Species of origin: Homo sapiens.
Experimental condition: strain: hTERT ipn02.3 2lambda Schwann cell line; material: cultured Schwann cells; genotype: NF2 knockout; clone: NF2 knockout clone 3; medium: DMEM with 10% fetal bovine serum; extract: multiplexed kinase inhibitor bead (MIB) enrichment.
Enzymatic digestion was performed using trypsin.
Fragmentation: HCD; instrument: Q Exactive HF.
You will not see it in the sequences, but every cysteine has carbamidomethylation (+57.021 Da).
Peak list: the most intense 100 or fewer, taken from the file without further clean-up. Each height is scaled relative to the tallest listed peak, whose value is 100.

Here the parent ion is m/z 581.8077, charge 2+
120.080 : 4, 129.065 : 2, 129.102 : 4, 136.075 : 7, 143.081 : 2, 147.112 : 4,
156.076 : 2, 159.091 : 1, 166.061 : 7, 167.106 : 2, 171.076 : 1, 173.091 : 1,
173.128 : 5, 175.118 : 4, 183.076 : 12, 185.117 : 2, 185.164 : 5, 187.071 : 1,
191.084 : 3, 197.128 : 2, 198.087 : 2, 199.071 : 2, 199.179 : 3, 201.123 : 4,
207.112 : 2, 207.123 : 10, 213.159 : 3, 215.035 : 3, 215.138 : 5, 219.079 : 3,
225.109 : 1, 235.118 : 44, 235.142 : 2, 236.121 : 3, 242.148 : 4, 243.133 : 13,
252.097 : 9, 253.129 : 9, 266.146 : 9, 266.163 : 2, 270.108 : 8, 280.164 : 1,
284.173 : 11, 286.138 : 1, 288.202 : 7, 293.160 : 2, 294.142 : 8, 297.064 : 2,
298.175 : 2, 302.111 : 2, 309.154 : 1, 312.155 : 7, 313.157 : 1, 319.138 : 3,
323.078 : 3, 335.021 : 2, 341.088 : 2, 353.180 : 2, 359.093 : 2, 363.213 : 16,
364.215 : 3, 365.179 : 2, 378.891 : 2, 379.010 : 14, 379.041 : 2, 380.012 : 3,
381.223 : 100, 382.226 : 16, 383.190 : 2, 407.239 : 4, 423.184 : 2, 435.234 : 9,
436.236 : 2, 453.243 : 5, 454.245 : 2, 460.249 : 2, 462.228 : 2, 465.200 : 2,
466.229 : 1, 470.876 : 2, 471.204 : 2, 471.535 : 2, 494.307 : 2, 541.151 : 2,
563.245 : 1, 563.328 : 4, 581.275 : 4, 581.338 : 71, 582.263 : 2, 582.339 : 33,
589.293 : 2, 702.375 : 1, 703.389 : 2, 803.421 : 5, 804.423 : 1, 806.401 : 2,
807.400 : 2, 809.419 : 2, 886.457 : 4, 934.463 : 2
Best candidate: VLM[Oxidation]TLEGDIR
Chance of being right: 85%
Chemical formula: C49H87N13O17S
Share of listed intensity explained: 6%
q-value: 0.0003
Protein match: Serine/threonine-protein kinase 10 (STK10, O94804)
Position in protein: 163-172
Species: Homo sapiens
Observed mass: 1161.601 Da
Explained peaks: 175.12 is y1; 185.16 is a2; 213.16 is b2; 288.20 is y2; 460.25 is y4; 589.29 is y5; 702.38 is y6; 803.42 is y7; 804.42 is y7 M+1; 886.46 is y8-CH4SO